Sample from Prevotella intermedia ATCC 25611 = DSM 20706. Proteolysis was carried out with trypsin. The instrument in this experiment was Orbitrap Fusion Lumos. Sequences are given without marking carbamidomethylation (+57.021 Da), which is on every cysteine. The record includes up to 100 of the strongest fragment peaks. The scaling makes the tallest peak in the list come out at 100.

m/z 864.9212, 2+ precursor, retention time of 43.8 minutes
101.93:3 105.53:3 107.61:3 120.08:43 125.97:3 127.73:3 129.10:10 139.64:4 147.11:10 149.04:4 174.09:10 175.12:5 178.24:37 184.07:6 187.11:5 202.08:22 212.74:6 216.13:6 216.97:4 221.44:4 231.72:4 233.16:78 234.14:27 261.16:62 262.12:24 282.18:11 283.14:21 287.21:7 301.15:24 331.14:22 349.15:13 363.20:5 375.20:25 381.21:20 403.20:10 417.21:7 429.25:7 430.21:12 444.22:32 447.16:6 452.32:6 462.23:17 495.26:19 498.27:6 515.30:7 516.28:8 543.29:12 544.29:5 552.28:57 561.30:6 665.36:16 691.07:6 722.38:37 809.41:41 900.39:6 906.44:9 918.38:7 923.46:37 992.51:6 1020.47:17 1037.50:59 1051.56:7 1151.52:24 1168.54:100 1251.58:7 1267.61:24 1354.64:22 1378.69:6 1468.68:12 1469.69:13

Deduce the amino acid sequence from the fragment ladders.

Precursor m/z 864.9212, charge 2+, neutral mass 1727.828 Da.

y ladder (C-terminus first), start = water + proton (19.018):
y1 147.11: +128.09 = K
y2 234.14: +87.03 = S
y3 381.21: +147.07 = F
y4 495.26: +114.05 = N
y5 552.28: +57.02 = G
y6 665.36: +113.08 = L/I
y7 722.38: +57.02 = G
y8 809.41: +87.03 = S
y9 923.46: +114.05 = N
y10 1037.50: +114.04 = N
y11 1168.54: +131.04 = M
y12 1267.61: +99.07 = V
y13 1354.64: +87.03 = S
y14 1468.68: +114.04 = N
From the final y ion to the whole peptide (MH+): 260.16 = maybe F + L/I; order not shown

b series, reading in from the N-terminus, initial value a proton (1.007):
b2 261.16: +260.15 = maybe F + L/I; order not shown
b3 375.20: +114.04 = N
b4 462.23: +87.03 = S
b5 561.30: +99.07 = V

Sequence with mass gaps: [260.15]NSVMNNSGLGNFSK. L stands for leucine or isoleucine, which have the same mass.

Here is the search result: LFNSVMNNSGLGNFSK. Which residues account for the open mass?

260.15 Da is LF, whose residues add up to 260.152.
Total: 1727.830 Da calculated, 1727.828 Da from the precursor.

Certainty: secure, 99%
Annotated peaks: 147.11 = y1, 234.14 = y2, 381.21 = y3, 495.26 = y4, 552.28 = y5, 665.36 = y6, 722.38 = y7, 809.41 = y8, 923.46 = y9, 1037.50 = y10, 1168.54 = y11, 1267.61 = y12, 1354.64 = y13, 1468.68 = y14, 261.16 = b2, 375.20 = b3, 462.23 = b4, 561.30 = b5, 129.10 = y1-H2O, 216.13 = y2-H2O, 363.20 = y3-H2O, 906.44 = y9-NH3, 1020.47 = y10-NH3, 1151.52 = y11-NH3, 444.22 = b4-H2O, 543.29 = b5-H2O, 233.16 = a2, 174.09 = int. NS-CO, 184.07 = int. NS-H2O, 187.11 = int. SV, 202.08 = int. NS, 262.12 = int. FN, 283.14 = int. NSV-H2O, 301.15 = int. NSV, 331.14 = int. FNS-H2O, 349.15 = int. FNS, 447.16 = int. MNNS, 120.08 = Imm-F, 1469.69 = y14 isotope